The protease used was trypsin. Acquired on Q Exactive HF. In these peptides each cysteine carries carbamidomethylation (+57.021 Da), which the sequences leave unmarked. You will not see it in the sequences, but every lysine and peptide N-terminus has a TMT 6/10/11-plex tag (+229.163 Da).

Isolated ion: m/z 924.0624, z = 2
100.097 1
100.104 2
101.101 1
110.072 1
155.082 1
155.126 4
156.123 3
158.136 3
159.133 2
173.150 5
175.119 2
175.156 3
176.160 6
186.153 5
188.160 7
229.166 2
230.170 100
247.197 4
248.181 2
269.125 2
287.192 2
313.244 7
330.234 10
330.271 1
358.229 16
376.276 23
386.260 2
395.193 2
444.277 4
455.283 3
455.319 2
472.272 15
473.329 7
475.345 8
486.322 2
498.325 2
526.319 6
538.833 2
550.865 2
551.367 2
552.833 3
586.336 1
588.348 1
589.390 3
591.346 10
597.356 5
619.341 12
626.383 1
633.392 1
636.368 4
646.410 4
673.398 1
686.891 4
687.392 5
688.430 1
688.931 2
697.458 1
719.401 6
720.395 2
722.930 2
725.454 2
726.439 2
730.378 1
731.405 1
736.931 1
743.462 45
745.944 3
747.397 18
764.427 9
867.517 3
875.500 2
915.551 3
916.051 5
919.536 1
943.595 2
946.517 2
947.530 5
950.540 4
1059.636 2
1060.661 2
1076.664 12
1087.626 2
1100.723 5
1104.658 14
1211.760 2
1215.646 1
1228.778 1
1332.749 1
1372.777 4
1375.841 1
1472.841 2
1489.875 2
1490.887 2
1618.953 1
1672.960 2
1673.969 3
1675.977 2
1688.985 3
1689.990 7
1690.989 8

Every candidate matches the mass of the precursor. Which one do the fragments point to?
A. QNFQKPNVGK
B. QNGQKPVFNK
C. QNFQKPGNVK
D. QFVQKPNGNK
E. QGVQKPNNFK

Answer: C, QNFQKPGNVK. Series b and y, matched ions: 15 for A, 6 for B, 18 for C, 3 for D and 3 for E.

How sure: 99%
Fragment ions: 155.082: int PG; 230.170: cleaved tag; 269.125: int PGN; 330.234: a(1); 358.229: b(1); 376.276: y(1); 444.277: a(2); 455.319: int KP; 472.272: b(2); 475.345: y(2); 486.322: int QK; 550.865: y(6)^2; 551.367: y(6)^2 M+1; 552.833: b(5)^2; 589.390: y(3); 591.346: a(3); 619.341: b(3); 626.383: int KPGN; 633.392: int FQK; 646.410: y(4); 686.891: b(8)^2; 687.392: b(8)^2 M+1; 688.430: y(8)^2; 688.931: y(8)^2 M+1; 719.401: a(4); 726.439: y(5)-NH3; 730.378: b(4)-NH3; 736.931: y(9)-NH3^2; 743.462: y(5); 747.397: b(4); 915.551: p-NH3^2; 916.051: p-NH3^2 M+1; 1076.664: a(5); 1087.626: b(5)-NH3; 1100.723: y(6); 1104.658: b(5); 1211.760: y(7)-NH3; 1228.778: y(7); 1372.777: b(8); 1375.841: y(8)